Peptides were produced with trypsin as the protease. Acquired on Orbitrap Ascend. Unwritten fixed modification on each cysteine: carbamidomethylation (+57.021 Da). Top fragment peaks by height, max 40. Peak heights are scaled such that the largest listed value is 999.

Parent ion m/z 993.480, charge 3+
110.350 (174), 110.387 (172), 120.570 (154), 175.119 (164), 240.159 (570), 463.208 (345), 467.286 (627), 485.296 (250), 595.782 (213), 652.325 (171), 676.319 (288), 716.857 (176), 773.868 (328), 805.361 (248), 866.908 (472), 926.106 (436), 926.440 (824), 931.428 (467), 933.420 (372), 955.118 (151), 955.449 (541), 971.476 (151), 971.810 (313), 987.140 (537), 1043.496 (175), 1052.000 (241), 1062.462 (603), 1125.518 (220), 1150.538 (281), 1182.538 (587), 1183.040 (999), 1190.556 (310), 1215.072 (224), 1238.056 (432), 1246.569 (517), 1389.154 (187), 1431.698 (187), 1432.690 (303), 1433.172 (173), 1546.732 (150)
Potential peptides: no peptide assigned
Precursor neutral mass: 2977.418 Da